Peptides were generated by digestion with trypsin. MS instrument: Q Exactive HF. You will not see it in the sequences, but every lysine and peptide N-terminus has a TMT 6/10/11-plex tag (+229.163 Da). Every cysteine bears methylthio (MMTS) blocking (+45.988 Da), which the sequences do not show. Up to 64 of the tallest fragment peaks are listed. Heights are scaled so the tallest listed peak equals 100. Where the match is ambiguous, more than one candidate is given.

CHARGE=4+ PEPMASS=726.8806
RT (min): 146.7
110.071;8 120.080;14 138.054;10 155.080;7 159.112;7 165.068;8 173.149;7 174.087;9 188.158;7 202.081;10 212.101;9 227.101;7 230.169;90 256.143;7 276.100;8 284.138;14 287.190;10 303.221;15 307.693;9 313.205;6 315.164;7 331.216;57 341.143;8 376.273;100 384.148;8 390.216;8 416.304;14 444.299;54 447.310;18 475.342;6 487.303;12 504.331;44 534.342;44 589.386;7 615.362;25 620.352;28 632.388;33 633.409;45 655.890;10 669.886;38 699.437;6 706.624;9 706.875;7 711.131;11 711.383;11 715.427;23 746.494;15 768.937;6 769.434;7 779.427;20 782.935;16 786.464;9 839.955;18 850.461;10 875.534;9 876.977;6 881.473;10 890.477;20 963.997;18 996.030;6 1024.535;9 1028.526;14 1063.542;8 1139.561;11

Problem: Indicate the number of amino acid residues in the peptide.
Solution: It contains 20 residues.

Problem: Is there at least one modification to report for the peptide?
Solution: Yes, namely oxidation on M14 and oxidation on M17.

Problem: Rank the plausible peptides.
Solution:
1. TIPWLENRVPENTM(+15.99)QAM(+15.99)QQK	0.99

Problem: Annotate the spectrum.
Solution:
y1 376.273
tag ion 230.169
b1 331.216
b2 444.299
y2 504.331
b9(2+) 669.886
y3 632.388
b8(2+) 620.352
y3-NH3 615.362
y4-CH4SO 715.427
b13(2+) 890.477
y4 779.427
b12(2+) 839.955
b14(2+) 963.997
b11(2+) 782.935
a1 303.221
int PW 284.138
a2 416.304
y2-NH3 487.303
b13-H2O(2+) 881.473
y5 850.461
y5-CH4SO 786.464
y4(2+) 390.216
int M(+15.99)Q 276.100
b16(2+) 1063.542
int PEN 341.143
int PW-CO 256.143
int PE 227.101

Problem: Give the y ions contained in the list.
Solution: y1, y2, y3, y4 and y5.

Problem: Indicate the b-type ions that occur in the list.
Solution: b1, b2, b8, b9, b11, b12, b13, b14 and b16.

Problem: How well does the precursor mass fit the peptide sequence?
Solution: The calculated value is m/z 726.8833, and the resulting error is -3.7 ppm.

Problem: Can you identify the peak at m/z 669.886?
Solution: The ion at m/z 669.886 is b9(2+), corresponding to the first 9 residues (TIPWLENRV), charge 2+.